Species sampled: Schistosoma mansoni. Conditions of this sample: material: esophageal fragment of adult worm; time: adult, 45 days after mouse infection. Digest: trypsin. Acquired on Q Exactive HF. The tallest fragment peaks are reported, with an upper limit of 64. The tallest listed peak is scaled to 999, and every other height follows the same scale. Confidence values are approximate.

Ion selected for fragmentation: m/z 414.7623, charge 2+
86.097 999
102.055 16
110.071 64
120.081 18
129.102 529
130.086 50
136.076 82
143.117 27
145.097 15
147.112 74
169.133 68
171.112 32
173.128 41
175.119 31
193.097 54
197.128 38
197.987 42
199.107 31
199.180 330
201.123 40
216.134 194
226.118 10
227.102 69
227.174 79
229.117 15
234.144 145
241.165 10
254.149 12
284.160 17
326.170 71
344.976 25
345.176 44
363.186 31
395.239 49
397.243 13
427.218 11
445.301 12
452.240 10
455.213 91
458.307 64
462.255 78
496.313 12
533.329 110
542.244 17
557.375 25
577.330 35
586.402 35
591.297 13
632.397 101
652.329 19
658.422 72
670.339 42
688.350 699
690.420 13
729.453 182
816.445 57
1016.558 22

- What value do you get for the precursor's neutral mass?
  A neutral mass of 827.510 Da follows from (m/z − 1.00728) × 2.

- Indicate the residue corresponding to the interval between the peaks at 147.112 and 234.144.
  Gap of 87.032 observed, consistent with residue mass 87.032 for serine (S).

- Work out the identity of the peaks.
  imm L/I 86.10
y1-H2O 129.10
y1-NH3 130.09
y1 147.11
a2 169.13
b2 197.13
y2-H2O 216.13
y2 234.14
int(PVS) 284.16
int(PVSI) 397.24
b5 496.31
y5 533.33
y6 632.40
y7 729.45

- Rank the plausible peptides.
  VPVSIVSK (99%)
Probably mixed in: ILLSKPEVESK (3+, m/z 414.91): b2 227.17, y3 363.19, y4 462.26, y5 591.30, y6 688.35, y7 816.45, y9 1016.56